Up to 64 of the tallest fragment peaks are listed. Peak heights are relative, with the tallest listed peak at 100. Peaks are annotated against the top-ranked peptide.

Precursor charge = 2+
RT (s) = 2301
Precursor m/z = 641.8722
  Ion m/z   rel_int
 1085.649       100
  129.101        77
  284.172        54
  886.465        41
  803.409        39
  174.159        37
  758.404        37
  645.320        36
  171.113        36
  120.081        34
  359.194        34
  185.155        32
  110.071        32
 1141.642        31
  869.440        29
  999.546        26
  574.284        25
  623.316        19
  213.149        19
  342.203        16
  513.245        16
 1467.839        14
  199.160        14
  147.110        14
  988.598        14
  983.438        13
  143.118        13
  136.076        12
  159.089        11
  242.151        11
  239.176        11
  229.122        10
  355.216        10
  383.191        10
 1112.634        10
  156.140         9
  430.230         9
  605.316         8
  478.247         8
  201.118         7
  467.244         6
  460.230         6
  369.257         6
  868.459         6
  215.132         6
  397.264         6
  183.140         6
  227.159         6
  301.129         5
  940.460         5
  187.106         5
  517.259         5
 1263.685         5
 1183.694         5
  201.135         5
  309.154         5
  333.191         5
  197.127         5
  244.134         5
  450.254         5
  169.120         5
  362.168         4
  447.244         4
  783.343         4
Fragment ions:
- 359.194: y3
- 430.230: y4
- 517.259: y5
- 574.284: y6
- 645.320: y7
- 758.404: y8
- 886.465: y9
- 999.546: y10
- 1112.634: y11
- 171.113: b2
- 129.101: y1-H2O
- 868.459: y9-H2O
- 869.440: y9-NH3
- 143.118: a2
- 242.151: internal-LAG
Ranking:
- VALIQLAGSAPDK (confident, 99%)
Modified residues: none | Molecular formula: C57H99N15O18 | Error: +0.5 ppm | Intensity explained: 36% | Cleavages seen: 9 of 12 | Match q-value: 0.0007 | Residues whose order the peaks leave open: V1-A2, P11-K13

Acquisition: Cleaved with trypsin.